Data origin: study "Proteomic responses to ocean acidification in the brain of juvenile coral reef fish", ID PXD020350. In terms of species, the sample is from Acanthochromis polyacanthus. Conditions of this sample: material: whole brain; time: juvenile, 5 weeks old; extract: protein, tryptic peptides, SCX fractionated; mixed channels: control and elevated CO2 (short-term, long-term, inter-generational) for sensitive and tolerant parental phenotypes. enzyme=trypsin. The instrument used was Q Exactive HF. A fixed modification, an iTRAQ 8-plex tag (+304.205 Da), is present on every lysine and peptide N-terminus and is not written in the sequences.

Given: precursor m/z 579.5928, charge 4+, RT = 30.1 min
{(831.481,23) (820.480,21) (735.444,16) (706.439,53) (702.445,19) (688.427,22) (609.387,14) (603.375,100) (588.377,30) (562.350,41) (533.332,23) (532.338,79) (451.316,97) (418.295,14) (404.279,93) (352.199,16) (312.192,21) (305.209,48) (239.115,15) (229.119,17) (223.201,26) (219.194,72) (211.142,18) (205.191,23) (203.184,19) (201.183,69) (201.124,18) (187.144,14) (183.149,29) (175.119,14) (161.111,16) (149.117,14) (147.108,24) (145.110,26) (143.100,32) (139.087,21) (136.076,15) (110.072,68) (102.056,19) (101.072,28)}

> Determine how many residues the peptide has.
Number of residues: 16.

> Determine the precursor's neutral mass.
2314.342 Da, calculated as (m/z − 1.00728) × 4.

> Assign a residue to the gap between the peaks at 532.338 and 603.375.
The residue mass of alanine (A) is 71.037, which matches the gap of 71.037.

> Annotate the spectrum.
451.316 -> y1+, 609.387 -> y3+, 706.439 -> y4+, 820.480 -> y5+, 404.279 -> b1+, 532.338 -> b2+, 603.375 -> b3+, 702.445 -> b4+, 831.481 -> b5+, 688.427 -> y4-H2O+, 201.124 -> int. VT, 229.119 -> int. VE, 239.115 -> int. TH, 352.199 -> int. ITH, 101.072 -> imm. Q, 102.056 -> imm. E, 110.072 -> imm. H, 305.209 -> whole tag

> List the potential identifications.
VQAVEVTITHLNPGTK (99%)

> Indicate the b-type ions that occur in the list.
b1, b2, b3, b4 and b5.